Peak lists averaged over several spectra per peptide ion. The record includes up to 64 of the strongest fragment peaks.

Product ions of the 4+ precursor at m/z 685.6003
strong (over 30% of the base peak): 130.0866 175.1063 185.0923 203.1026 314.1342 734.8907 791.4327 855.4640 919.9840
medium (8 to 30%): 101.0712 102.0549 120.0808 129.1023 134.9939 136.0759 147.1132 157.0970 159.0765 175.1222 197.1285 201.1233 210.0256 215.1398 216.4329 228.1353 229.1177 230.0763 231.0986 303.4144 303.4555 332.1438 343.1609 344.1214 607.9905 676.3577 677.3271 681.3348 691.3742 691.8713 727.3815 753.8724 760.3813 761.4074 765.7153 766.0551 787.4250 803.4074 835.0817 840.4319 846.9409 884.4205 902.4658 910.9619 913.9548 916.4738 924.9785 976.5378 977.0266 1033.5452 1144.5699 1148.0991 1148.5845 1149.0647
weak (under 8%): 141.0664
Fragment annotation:
  175.1222 y1
  691.3742 y11(2+)
  734.8907 y12(2+)
  791.4327 y13(2+)
  855.4640 y14(2+)
  919.9840 y15(2+)
  976.5378 y16(2+)
  1033.5452 y17(2+)
  727.3815 y18(3+)
  765.7153 y19(3+)
  203.1026 b2
  332.1438 b3
  846.9409 y14-NH3(2+)
  185.0923 b2-H2O
  314.1342 b3-H2O
  175.1063 a2
  681.3348 precursor-NH3(4+)
  197.1285 internal-IT-H2O
  201.1233 internal-IS
  215.1398 internal-IT
  228.1353 internal-NI
  229.1177 internal-ID
  230.0763 internal-DN
  231.0986 internal-TE
  343.1609 internal-IDN
  344.1214 internal-DNN
  101.0712 immonium Q
  102.0549 immonium E
  136.0759 immonium Y
  691.8713 y11(2+) M+1
  766.0551 y19(3+) M+1
  977.0266 y16(2+) M+1
Candidates, best first:
1. TTEIDNNIEQISSYKSEITELRR, 99%
Modifications: none
Formula: C115H191N33O44
Bond coverage: 12 of 22
Order taken from the database: S13-R22

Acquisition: Material from Escherichia coli was analysed. The technique used to fragment the peptides was HCD.